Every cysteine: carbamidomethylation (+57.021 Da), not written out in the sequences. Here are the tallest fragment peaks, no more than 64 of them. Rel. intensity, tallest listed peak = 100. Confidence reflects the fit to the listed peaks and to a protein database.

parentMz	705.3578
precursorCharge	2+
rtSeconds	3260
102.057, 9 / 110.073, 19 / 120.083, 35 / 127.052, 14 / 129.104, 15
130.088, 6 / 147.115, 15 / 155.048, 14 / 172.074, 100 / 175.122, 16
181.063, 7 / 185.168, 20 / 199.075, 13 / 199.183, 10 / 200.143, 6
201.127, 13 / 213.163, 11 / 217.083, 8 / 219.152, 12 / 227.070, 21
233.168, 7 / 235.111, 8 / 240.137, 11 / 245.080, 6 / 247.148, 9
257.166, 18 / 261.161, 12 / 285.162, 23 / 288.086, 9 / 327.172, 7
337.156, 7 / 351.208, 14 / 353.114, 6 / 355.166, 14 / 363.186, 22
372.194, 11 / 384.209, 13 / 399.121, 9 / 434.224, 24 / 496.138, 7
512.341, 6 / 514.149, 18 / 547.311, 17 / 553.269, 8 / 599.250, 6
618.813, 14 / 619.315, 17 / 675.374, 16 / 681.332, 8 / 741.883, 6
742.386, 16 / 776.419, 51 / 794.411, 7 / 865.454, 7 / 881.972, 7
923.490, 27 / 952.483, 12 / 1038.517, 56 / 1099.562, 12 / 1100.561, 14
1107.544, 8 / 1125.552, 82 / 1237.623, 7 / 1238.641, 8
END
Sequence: GNISN[Deamidated]FTQLAGMR
ID confidence: 0.99
PTMs: deamidation on N5; Explained intensity: 54%; Bonds covered: 10 of 12; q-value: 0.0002; Neutral mass: 1408.701 Da
Matched peaks:
imm. F: 120.083
b2-NH3: 155.048
b2: 172.074
y1: 175.122
int. IS: 201.127
a3: 257.166
b3: 285.162
b4-NH3: 355.166
y3: 363.186
b4: 372.194
y4: 434.224
y5: 547.311
y6: 675.374
y7: 776.419
y8: 923.490
y9: 1038.517
y10-H2O: 1107.544
y10: 1125.552
y11: 1238.641

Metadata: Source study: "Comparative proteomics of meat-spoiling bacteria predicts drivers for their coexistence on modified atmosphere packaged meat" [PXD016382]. Sample conditions: material: bacterial cells; medium: meat simulation medium; time: exponential growth phase. Protein cleavage by trypsin. Data were collected with HCD fragmentation on Q Exactive HF-X.